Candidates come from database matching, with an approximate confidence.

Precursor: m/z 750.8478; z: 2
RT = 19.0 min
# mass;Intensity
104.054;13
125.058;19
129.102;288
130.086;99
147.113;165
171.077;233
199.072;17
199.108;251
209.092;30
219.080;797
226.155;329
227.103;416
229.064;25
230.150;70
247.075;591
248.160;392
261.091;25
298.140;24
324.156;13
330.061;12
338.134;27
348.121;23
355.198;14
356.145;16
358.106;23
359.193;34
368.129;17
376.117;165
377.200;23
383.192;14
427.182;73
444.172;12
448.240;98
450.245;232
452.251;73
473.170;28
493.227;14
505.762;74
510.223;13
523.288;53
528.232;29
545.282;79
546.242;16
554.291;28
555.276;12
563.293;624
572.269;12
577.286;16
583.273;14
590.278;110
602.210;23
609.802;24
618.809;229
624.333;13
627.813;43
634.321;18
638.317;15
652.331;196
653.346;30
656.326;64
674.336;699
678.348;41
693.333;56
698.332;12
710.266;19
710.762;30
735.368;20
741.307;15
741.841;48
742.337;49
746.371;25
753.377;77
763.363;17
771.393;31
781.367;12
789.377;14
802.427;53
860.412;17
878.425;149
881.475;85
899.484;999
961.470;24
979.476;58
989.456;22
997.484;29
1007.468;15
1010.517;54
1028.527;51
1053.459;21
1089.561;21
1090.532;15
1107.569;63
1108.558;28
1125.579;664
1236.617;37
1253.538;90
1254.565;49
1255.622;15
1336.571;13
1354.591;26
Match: DMEPEPKPEAETK
P(correct): 99%
Elemental formula: C63H101N15O25S
Calculated mass: 1499.6814 Da
Protein: Apolipoprotein E (APOE, A0A384BKM2)
Measured neutral mass: 1499.681 Da
Order not shown by the fragments: none
Annotated peaks:
  104.054 imm M
  129.102 y1-H2O
  130.086 y1-NH3
  147.113 y1
  199.108 internal EP-CO
  209.092 internal EP-H2O
  219.080 a2
  226.155 internal PK
  227.103 internal EP
  229.064 b2-H2O
  230.150 y2-H2O
  247.075 b2
  248.160 y2
  261.091 internal ME
  298.140 internal PEA
  324.156 internal PEP
  338.134 internal EPE-H2O
  348.121 a3
  355.198 internal EPK
  356.145 internal EPE
  358.106 b3-H2O
  359.193 y3-H2O
  376.117 b3
  377.200 y3
  427.182 internal PEAE
  448.240 y4
  450.245 y8++
  452.251 internal PEPK
  473.170 b4
  505.762 y9-H2O++
  523.288 internal PKPEA
  528.232 internal PEAET
  554.291 y10-H2O++
  563.293 y10++
  577.286 y5
  602.210 b5
  618.809 y11-H2O++
  627.813 y11++
  652.331 internal PKPEAE
  656.326 y6-H2O
  674.336 y6
  678.348 internal PEPKPE
  693.333 y12++
  741.841 precursor-H2O++
  742.337 precursor-NH3++
  802.427 y7
  881.475 y8-H2O
  899.484 y8
  1010.517 y9-H2O
  1028.527 y9
  1053.459 b9
  1107.569 y10-H2O
  1108.558 y10-NH3
  1125.579 y10
  1236.617 y11-H2O
  1253.538 b11
  1336.571 b12-H2O
  1354.591 b12

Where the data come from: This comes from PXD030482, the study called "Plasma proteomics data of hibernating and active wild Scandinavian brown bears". Sample: Ursus arctos arctos. Plasma proteomics of wild subadult Scandinavian brown bears sampled during hibernation (winter) and in the active state (summer). Paired winter and summer samples from the same bears allow identification of proteins linked to hibernation physiology. Sample details: material: blood plasma (EDTA); extract: 50K MWCO filter permeate. Protease used: trypsin. Mass spectrometer: Q Exactive HF. Fragmentation method: HCD.